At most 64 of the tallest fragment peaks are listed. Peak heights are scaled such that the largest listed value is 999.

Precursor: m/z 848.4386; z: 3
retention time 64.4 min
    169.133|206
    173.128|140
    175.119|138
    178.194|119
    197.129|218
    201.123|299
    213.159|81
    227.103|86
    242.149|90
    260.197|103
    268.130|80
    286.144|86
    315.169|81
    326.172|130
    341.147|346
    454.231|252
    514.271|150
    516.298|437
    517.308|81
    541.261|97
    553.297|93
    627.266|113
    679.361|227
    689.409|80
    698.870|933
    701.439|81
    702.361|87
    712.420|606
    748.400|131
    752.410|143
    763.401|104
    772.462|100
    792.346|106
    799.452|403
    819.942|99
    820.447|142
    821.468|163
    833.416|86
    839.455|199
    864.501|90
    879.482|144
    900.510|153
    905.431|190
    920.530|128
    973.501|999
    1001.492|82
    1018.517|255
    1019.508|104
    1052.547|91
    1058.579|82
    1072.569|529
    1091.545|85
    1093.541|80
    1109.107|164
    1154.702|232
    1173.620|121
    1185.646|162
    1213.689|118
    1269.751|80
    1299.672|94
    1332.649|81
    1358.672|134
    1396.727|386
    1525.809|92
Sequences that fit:
* FSLDEEAILPDQIVC[Propionamide]SPVPMLR - low
Fragment matches: 175.12 = y1 | 326.17 = LPD internal | 341.15 = PDQ internal | 454.23 = LPDQ internal | 516.30 = y4 | 553.30 = PDQIV internal | 712.42 = y6 | 763.40 = y13²⁺ | 792.35 = b7 | 799.45 = y7 | 819.94 = y14²⁺ | 820.45 = y14²⁺+i | 905.43 = b8 | 973.50 = y8 | 1018.52 = b9 | 1072.57 = y9 | 1185.65 = y10 | 1525.81 = y13

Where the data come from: The sample derives from Homo sapiens. Sample details: strain: HEK-293T; material: cells; genotype: Flag-CDK4 overexpression; treatment: anti-Flag immunoprecipitation; time: 48 h after transfection; extract: Flag M2-agarose pull-down, SDS-PAGE. The proteins were cleaved with trypsin. Fragmentation by HCD; spectra measured on Orbitrap Fusion Lumos.